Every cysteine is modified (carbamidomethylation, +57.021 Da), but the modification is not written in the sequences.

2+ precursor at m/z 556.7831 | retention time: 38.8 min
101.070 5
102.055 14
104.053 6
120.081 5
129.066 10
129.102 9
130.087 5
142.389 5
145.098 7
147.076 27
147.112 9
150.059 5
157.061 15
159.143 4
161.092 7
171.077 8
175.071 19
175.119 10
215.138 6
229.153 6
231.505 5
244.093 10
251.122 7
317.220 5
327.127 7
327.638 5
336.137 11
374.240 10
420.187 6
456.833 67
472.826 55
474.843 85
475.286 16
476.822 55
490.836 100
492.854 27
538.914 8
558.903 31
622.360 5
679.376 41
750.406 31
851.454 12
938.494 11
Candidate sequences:
- SSSTAGFTGGIK | 99%
Molecular formula: C47H77N13O18
Theoretical neutral mass: 1111.5510 Da
Error: +0.6 ppm
Bonds covered: 9 of 11
Measured neutral mass: 1111.552 Da
Cleavage: one end was not made by the enzyme
Explained peaks:
  147.112 y1
  317.220 y3
  374.240 y4
  475.286 y5
  622.360 y6
  679.376 y7
  750.406 y8
  851.454 y9
  938.494 y10
  175.071 b2
  129.102 y1-H2O
  130.087 y1-NH3
  157.061 b2-H2O
  244.093 b3-H2O
  147.076 a2
  120.081 imm(F)

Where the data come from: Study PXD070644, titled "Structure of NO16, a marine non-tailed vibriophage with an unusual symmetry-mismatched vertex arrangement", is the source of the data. The study covers Vibrio anguillarum and Elsinorevirus NO16. Purified virions were digested with trypsin on S-Trap; a 60 kDa gel band was digested in-gel with trypsin. NanoLC on a C18 column, 47 min gradient, Orbitrap Exploris 240, DDA top 20, HCD, positive mode. The sample: strain: NO16; material: purified virions; extract: S-Trap trypsin digestion; genome: MH730557. Proteolysis: trypsin. The instrument in this experiment was Orbitrap Exploris 240; ions were fragmented by HCD.